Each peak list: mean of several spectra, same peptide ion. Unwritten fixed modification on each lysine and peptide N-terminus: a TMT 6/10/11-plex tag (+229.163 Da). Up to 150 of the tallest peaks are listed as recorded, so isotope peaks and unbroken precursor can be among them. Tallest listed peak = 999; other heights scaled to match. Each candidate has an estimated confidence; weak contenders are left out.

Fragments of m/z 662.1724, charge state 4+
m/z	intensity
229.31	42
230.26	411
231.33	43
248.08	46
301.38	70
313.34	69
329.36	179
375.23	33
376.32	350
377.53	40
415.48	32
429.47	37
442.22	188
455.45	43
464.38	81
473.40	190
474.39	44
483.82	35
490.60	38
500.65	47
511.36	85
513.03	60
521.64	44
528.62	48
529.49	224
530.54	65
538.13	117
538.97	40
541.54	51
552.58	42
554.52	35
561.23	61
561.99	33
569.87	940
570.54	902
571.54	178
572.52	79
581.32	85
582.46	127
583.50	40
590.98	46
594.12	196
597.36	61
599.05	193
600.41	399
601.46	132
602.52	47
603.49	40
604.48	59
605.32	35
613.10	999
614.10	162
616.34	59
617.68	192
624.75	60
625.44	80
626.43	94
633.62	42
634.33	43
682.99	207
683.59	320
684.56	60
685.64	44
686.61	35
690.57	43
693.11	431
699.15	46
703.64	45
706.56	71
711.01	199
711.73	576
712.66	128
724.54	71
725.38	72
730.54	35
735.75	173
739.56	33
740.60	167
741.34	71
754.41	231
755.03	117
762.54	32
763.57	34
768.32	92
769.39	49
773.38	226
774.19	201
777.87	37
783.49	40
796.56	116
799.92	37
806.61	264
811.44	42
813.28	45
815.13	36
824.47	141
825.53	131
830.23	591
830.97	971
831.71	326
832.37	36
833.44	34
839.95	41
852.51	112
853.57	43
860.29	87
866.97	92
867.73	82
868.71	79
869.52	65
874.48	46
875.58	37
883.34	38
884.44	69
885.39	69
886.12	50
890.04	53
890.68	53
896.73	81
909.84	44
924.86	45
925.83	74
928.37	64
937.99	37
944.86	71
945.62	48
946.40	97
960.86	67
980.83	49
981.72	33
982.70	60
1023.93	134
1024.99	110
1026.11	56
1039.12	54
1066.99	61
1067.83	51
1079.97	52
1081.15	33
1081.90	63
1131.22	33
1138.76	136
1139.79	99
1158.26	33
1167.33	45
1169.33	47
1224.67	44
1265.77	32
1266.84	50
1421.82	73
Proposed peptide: VLSAPVAKPWPNKPPK [99%]
Molecular formula: C115[13C]16H213N25[15N]4O27
Calculated mass: 2644.6604 Da
Intensity explained: 44%
From protein: Probable bifunctional methylthioribulose-1-phosphate dehydratase/enolase-phosphatase E1 (B4G0F3)
Location: 95-110
Organism: Zea mays
Stretches of unproven order: P5-V6, P9-W10, P11-N12
Labelled peaks: b8^2 613.10; y6^2 569.87; y3 570.54; y8^2 711.73; b13^3 693.11; b4 600.41; y1 376.32; b10^2 754.41; y15^3 773.38; b3 529.49; y12^3 682.99; y9^3 594.12; y10^3 617.68; y2 473.40; b2 442.22; b1 329.36; y3 M+1 571.54; y14^3 735.75; y6 1138.76; y12^2 1023.93; b4 M+1 601.46; b4-18 582.46; b6 796.56; y6 M+1 1139.79; b12^2 860.29; b3-18 511.36; y4^2 464.38; b3 M+1 530.54; y2 M+1 474.39; b4-18 M+1 583.50

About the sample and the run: Species: Zea mays. Spectra were acquired by CID fragmentation. Fragment masses are of low resolution, good to about 0.5 m/z.